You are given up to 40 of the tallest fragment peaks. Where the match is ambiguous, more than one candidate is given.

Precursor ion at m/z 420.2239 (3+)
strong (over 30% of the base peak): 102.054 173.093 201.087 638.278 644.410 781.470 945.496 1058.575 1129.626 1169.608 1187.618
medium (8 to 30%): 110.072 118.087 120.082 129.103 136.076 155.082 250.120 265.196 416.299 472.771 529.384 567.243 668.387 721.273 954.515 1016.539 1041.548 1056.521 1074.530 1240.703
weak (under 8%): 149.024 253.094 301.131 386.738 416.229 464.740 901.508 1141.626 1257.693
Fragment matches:
416.299,y3 +KRI
529.384,y4 +I
265.196,y4++
644.410,y5 +D
781.470,y6 +H
472.771,y7++ +Y
1058.575,y8 +N
1187.618,y9 +E
201.087,b2 +AE
1041.548,y8-NH3
1169.608,y9-H2O
173.093,a2
253.094,int. HD
301.131,int. YH
102.054,immonium E
110.072,immonium H
136.076,immonium Y
Interpretation: AENYHDIKRI, probability 0.99
Elemental formula: C55H87N17O17
Mass error: +2.6 ppm
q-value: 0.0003
Taxon: Homo sapiens
Precursor neutral mass: 1257.650 Da

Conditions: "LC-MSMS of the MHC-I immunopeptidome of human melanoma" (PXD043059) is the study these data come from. The sample under study is from Homo sapiens. The sample: extract: MHC class I immunoprecipitated peptides. Note that the peptides were measured with no protease digestion. Source instrument: orbitrap.